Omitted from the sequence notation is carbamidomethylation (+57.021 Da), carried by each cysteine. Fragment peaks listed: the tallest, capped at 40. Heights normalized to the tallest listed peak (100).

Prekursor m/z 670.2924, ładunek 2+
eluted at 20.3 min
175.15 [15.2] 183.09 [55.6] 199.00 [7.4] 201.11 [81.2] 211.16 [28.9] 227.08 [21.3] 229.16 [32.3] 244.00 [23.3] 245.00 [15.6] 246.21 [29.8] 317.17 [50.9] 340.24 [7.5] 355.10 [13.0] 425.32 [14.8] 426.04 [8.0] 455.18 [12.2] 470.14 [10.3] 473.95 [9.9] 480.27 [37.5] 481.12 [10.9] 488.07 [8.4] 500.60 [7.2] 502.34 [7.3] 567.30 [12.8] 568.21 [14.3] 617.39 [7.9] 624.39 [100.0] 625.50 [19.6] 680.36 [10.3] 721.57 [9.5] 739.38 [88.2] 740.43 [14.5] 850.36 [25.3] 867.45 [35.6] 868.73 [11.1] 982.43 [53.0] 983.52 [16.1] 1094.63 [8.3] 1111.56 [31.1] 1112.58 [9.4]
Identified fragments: 175.15: y1, 246.21: y2, 317.17: y3, 480.27: y4, 567.30: y5, 624.39: y6, 739.38: y7, 867.45: y8, 982.43: y9, 1111.56: y10, 229.16: b2, 850.36: y8-NH3, 425.32: y8-H2O++, 211.16: b2-H2O, 340.24: b3-H2O, 455.18: b4-H2O, 201.11: a2, 481.12: y4 13C, 625.50: y6 13C, 740.43: y7 13C, 983.52: y9 13C, 1112.58: y10 13C
Candidates, best first: {"EVEDQDGSYAAR": 0.99}
Modifications: none; Elemental formula: C54H82N16O24; Precursor error: +1.1 ppm; Intensity explained: 75%; Stretches of unproven order: E1-V2

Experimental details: This sample is of Methylorubrum extorquens PA1 origin. Digested with trypsin. Acquired on Orbitrap Fusion with HCD. The fragment scans are low resolution (about ±0.5 m/z).